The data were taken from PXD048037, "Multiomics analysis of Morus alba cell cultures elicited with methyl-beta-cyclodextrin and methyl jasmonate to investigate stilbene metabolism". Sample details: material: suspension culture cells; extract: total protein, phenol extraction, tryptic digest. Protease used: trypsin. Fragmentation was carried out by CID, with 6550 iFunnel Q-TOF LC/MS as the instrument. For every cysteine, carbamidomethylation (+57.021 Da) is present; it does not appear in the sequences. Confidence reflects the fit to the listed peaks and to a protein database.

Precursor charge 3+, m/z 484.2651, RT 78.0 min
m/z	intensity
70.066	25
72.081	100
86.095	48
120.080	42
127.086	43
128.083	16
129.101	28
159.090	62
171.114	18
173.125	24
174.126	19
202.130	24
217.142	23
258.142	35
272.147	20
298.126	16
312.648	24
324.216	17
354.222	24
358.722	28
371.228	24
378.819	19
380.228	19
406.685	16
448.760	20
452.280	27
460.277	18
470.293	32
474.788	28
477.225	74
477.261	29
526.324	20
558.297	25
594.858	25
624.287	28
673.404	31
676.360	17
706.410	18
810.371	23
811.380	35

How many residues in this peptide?
Residues: 12.

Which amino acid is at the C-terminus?
Lysine, symbol K.

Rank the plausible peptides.
VTGIVK[Carbamyl]WFSDQK (confidence 85%)

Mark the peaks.
477.23: y4 | 624.29: y5 | 312.65: y5 2+ | 810.37: y6 | 676.36: y11 2+ | 258.14: b3 | 371.23: b4 | 470.29: b5 | 129.10: y1-H2O | 452.28: b5-H2O | 173.13: a2 | 72.08: imm. V | 86.10: imm. L/I | 120.08: imm. F | 159.09: imm. W

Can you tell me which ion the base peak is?
mz=72.081; ion=imm. V; description=the immonium ion of valine